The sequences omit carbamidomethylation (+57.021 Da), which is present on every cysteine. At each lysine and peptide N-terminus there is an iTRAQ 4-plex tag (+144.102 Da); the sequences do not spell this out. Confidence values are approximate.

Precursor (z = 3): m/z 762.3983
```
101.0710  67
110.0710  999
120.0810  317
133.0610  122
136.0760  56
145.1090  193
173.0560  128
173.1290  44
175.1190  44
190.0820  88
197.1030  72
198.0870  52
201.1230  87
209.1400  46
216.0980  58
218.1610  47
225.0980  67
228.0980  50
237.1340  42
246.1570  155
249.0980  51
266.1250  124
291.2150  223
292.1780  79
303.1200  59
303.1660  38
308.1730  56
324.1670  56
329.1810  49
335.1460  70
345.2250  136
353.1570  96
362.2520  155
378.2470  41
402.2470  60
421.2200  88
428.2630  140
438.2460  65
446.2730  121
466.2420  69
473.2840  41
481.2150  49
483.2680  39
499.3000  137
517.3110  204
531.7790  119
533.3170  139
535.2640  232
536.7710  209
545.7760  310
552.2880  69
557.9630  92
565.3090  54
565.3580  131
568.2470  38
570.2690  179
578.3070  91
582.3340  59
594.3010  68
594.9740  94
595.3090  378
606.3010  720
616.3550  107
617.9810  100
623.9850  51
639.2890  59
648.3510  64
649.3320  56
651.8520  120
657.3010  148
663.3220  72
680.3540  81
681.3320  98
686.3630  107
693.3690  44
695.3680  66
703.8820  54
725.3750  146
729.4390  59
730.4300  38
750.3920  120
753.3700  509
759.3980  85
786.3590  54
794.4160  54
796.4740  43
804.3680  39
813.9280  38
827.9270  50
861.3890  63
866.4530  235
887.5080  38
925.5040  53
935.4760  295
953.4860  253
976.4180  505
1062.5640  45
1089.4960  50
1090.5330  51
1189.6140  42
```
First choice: FENAFLSHVISQHQSLLGN
Probability: 99%
Molecular formula: C100[13C]3H157N28[15N]O30; Precursor mass error: +0.4 ppm; Bond coverage: 17 of 18; Source protein: ATP synthase F(1) complex subunit alpha, mitochondrial (Atp5f1a, Q03265); Residues: 507-525; Species: Mus musculus; Termini: one end was not made by the enzyme; Order not fixed by the main ion series: Q14-S15
What each peak is: imm H = 110.0710, b4 = 606.3010, b5 = 753.3700, b9²⁺ = 595.3090, imm F = 120.0810, b8²⁺ = 545.7760, b15²⁺ = 935.4760, b7 = 953.4860, b6 = 866.4530, b3 = 535.2640, b8-H2O²⁺ = 536.7710, cleaved tag = 145.1090, a5 = 725.3750, y2-NH3 = 173.0560, internal-QH = 266.1250, y1 = 133.0610, y7-H2O = 750.3920, b10²⁺ = 651.8520, b11-H2O²⁺ = 686.3630, internal-SQH = 353.1570, a4 = 578.3070, b2 = 421.2200, y2 = 190.0820, internal-LS = 201.1230, b12²⁺ = 759.3980, b1 = 292.1780, internal-SH-CO = 197.1030, internal-SQH-H2O = 335.1460, internal-ISQH = 466.2420, imm Q = 101.0710, internal-SH = 225.0980, b11²⁺ = 695.3680, internal-SQ = 216.0980, internal-SHV = 324.1670, internal-SQ-H2O = 198.0870, b13²⁺ = 827.9270, internal-ISQ = 329.1810, internal-SQHQ = 481.2150, internal-HV-CO = 209.1400, internal-LS-CO = 173.1290, internal-HV = 237.1340, b9 = 1189.6140, y3 = 303.1660

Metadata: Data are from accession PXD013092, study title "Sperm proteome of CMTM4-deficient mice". Taxon: Mus musculus. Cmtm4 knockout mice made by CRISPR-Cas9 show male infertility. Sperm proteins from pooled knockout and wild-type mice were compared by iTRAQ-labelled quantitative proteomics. Conditions of this sample: material: sperm; itraq mix: Cmtm4 knockout and wild type. The enzyme used for digestion was trypsin. The spectra were recorded on Q Exactive.